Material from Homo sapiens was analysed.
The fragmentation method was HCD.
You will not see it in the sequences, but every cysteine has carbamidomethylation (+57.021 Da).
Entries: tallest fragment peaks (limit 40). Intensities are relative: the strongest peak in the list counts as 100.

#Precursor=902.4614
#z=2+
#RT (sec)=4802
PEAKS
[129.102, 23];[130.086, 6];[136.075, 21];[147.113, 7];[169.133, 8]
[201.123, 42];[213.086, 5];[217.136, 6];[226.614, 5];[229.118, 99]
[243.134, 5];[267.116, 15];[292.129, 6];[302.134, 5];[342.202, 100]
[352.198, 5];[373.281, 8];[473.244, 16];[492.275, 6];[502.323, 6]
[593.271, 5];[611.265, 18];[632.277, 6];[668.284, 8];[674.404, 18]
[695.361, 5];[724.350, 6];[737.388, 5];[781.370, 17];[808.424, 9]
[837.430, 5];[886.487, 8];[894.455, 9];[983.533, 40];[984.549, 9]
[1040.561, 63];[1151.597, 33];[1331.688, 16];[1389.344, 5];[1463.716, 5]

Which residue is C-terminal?
K, that is, lysine.

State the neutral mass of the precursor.
1802.908 Da = 2 × (m/z − 1.00728).

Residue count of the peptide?
16 residues long.

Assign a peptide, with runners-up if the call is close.
DLLMYQGPPDTAEIIK (almost certain)

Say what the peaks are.
129.102 -> y1-H2O, 130.086 -> y1-NH3, 136.075 -> imm(Y), 147.113 -> y1, 201.123 -> a2, 213.086 -> internal PD, 229.118 -> b2, 243.134 -> internal EI, 292.129 -> internal YQ, 302.134 -> internal TAE, 342.202 -> b3, 373.281 -> y3, 473.244 -> b4, 492.275 -> y9++, 502.323 -> y4, 611.265 -> internal PPDTAE, 674.404 -> y6, 886.487 -> y8, 983.533 -> y9, 1040.561 -> y10, 1151.597 -> y11-NH3, 1331.688 -> y12

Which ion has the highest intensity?
For m/z 342.202, the assignment is b3: the first 3 residues (DLL), charge 1+.

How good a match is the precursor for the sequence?
The calculated m/z comes out at 902.4635, for an error of -2.3 ppm.

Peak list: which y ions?
y1, y3, y4, y6, y8, y9, y10 and y12.